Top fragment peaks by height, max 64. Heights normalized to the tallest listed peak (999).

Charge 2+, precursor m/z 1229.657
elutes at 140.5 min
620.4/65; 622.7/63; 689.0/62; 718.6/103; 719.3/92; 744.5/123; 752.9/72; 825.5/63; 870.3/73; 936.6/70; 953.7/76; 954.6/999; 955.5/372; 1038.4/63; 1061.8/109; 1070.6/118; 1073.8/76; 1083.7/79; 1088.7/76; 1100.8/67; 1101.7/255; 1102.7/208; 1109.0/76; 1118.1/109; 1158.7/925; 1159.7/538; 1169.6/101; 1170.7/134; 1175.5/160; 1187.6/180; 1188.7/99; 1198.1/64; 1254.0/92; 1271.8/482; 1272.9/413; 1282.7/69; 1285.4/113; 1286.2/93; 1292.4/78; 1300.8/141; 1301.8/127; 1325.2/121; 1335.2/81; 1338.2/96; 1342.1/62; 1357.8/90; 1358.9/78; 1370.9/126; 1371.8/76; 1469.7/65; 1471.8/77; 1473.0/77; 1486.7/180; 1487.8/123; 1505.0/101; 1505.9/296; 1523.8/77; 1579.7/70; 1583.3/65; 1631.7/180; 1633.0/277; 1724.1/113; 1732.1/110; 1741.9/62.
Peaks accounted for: 744.5 y8+, 936.6 y10-H2O+, 954.6 y10+, 955.5 y10+ M+1, 1070.6 b10-H2O+, 1083.7 y11-H2O+, 1088.7 b10+, 1101.7 y11+, 1102.7 y11+ M+1, 1158.7 y12+, 1159.7 y12+ M+1, 1169.6 b11-H2O+, 1170.7 b11-NH3+, 1187.6 b11+, 1188.7 b11+ M+1, 1271.8 y13+, 1272.9 y13+ M+1, 1282.7 b12-H2O+, 1300.8 b12+, 1301.8 b12+ M+1, 1357.8 b13+, 1358.9 b13+ M+1, 1370.9 y14+, 1371.8 y14+ M+1, 1471.8 y15+, 1473.0 y15+ M+1
Suggested sequence: LADSEVLVC(+57.02)TVIGFPLGASTTATK(+8.01) [strong, 90%]
Mods: carbamidomethylation on C9 and a heavy SILAC label on K24 | Share of listed intensity explained: 61% | Order not shown by the fragments: L1-C9, P15-L16, G17-K24

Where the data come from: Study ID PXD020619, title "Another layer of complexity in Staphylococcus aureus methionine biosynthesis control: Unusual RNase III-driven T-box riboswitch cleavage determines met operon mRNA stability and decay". The sample originates from Staphylococcus aureus subsp. aureus str. Newman. Digestion: trypsin. These are CID spectra. Fragments were measured at unit resolution, so match them within 0.5 m/z.